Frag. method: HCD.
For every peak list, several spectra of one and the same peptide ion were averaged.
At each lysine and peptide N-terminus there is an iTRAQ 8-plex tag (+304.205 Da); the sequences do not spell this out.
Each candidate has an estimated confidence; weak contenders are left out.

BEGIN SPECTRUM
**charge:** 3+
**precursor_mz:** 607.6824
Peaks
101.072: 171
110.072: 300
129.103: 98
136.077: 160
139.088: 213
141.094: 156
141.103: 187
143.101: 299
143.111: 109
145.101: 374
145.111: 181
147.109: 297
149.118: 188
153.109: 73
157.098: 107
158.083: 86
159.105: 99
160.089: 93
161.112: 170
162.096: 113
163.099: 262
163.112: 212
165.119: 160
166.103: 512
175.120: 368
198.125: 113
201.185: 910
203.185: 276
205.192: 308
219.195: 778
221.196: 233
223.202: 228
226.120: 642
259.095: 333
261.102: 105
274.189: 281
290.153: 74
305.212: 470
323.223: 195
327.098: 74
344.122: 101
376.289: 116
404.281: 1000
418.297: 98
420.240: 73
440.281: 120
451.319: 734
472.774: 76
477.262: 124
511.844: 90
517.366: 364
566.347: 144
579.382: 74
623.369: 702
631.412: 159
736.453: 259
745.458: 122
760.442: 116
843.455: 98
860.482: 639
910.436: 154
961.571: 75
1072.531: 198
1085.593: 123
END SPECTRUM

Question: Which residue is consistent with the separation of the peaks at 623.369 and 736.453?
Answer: The spacing comes out at 113.084. That corresponds to leucine or isoleucine (L/I), residue mass 113.084.

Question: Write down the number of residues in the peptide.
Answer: Number of residues: 11.

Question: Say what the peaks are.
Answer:
immonium Q 101.072
cleaved tag 305.212
internal NND 344.122
a1 376.289
b1 404.281
y1 451.319
y6-NH3²⁺ 472.774
b2 517.366
y2 566.347
y3 623.369
b3 631.412
y4 736.453
b4 745.458
b5-NH3 843.455
b5 860.482
y6 961.571
b7 1085.593

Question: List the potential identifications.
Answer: VINNDPQIGDK - very high